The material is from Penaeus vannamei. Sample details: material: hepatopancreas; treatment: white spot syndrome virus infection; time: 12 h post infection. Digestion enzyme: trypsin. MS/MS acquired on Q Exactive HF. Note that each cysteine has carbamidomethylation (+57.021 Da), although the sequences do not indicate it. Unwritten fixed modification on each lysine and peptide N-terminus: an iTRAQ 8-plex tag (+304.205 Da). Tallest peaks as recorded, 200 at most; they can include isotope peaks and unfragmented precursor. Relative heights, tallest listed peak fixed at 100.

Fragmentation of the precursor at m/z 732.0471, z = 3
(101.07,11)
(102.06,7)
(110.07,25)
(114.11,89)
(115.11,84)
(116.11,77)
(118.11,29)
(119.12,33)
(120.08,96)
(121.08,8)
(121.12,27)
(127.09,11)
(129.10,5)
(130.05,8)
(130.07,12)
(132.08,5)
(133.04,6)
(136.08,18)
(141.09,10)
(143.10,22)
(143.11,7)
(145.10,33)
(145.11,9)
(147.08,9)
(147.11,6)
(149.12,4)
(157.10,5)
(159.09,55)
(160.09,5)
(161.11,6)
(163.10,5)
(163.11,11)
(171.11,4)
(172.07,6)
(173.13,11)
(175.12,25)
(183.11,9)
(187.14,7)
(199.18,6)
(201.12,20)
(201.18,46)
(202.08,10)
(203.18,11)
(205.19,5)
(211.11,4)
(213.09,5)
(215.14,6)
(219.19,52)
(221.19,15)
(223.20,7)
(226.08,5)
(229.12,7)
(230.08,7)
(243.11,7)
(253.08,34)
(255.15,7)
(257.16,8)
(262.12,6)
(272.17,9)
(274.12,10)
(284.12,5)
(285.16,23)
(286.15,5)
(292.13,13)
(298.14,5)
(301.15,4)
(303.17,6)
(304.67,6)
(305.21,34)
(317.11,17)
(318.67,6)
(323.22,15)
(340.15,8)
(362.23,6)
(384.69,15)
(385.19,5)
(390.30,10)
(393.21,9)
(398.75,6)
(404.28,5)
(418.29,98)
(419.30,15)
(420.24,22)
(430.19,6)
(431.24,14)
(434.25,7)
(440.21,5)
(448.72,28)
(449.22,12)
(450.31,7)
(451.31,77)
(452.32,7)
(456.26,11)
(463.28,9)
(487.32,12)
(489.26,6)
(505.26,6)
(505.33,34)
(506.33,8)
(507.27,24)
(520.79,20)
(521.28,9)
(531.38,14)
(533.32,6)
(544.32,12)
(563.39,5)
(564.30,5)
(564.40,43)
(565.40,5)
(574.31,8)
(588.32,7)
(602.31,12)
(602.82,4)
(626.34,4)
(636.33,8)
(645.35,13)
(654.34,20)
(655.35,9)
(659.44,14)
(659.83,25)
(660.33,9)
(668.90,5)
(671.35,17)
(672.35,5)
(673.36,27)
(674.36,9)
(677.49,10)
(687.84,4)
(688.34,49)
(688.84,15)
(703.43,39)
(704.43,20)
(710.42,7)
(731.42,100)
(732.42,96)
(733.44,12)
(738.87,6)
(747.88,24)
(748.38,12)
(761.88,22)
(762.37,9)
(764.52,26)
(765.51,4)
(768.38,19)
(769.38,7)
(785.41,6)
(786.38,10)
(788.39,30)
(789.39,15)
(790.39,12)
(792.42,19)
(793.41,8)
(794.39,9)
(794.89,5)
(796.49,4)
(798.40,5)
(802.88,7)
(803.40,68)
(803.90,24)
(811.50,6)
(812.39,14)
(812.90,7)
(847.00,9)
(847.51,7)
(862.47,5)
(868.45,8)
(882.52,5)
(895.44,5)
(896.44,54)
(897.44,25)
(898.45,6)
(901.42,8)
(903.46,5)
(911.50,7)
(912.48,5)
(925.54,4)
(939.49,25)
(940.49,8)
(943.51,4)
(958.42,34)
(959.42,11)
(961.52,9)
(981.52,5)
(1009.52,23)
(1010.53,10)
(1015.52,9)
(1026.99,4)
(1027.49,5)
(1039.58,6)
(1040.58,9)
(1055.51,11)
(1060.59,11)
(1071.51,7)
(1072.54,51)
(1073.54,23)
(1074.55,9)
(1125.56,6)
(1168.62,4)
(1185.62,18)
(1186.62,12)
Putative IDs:
#1 DSFNQLIGNLDEIQQR	very strong
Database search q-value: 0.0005
Protein match: cGMP-dependent protein kinase (C7M84_011599, A0A3R7Q707)
Protein positions: 469-484
Annotated peaks: Imm-Q 101.07; Imm-E 102.06; reporter 114.11; reporter 115.11; reporter 116.11; reporter 118.11; reporter 119.12; reporter 121.12; y1 175.12; y2-NH3 286.15; y2 303.17; b1 420.24; y3 431.24; b2-H2O 489.26; b2 507.27; y4 544.32; a3 626.34; b3-H2O 636.33; b3 654.34; b3 isotope 655.35; y5 673.36; y5 isotope 674.36; b4 768.38; b4 isotope 769.38; y6 788.39; y6 isotope 789.39; y6 2nd isotope 790.39; a5 868.45; b5 896.44; b5 isotope 897.44; b5 2nd isotope 898.45; b6 1009.52; b6 isotope 1010.53; y8 1015.52; y9-NH3 1055.51; y9 1072.54; y9 isotope 1073.54; y9 2nd isotope 1074.55; y10 1185.62; y10 isotope 1186.62